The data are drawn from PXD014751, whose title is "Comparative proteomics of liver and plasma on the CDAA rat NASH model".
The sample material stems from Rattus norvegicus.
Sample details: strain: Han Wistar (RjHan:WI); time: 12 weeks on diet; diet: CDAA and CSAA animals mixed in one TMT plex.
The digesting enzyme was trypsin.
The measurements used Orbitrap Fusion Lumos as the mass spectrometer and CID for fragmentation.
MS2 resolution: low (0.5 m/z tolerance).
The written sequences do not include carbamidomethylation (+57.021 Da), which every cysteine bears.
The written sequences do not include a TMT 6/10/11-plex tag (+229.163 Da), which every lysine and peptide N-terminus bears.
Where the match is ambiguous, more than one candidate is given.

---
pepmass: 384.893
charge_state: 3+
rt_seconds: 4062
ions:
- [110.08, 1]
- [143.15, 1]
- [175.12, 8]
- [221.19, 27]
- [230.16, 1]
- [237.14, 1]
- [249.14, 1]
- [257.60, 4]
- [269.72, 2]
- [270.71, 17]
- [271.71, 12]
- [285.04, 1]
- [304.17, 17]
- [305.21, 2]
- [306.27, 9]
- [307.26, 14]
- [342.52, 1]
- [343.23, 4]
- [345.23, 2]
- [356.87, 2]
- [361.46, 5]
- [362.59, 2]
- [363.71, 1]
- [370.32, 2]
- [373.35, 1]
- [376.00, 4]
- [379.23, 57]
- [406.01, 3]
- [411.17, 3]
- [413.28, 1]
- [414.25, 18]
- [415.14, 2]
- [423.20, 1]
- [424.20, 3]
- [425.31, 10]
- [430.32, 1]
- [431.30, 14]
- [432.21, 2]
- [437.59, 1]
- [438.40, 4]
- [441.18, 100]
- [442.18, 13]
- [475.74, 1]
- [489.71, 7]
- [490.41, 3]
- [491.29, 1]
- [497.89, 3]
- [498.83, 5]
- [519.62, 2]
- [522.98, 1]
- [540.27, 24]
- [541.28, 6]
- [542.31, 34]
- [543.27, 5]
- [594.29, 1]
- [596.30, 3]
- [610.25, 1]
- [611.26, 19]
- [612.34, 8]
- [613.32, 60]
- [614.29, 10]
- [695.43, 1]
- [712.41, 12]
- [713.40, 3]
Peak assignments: 175.12 = y(1), 304.17 = y(2), 441.18 = y(3), 221.19 = y(3)++, 540.27 = y(4), 270.71 = y(4)++, 611.26 = y(5), 306.27 = y(5)++, 343.23 = b(1), 414.25 = b(2), 542.31 = b(3), 613.32 = b(4), 307.26 = b(4)++, 712.41 = b(5), 356.87 = b(5)++, 425.31 = b(6)++, 489.71 = b(7)++, 424.20 = y(3)-NH3, 596.30 = b(4)-NH3, 379.23 = precursor-H2O+++, 415.14 = b(2) 13C, 442.18 = y(3) 13C, 541.28 = y(4) 13C, 543.27 = b(3) 13C, 612.34 = y(5) 13C, 614.29 = b(4) 13C, 713.40 = b(5) 13C
Candidate: LAQAVHER
ID confidence: 99%
Molecular formula: C47[13C]4H86N15[15N]O14
Intensity explained: 84%
Bond coverage: 7 of 7
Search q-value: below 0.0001
Measured neutral mass: 1151.657 Da
Order not fixed by the main ion series: none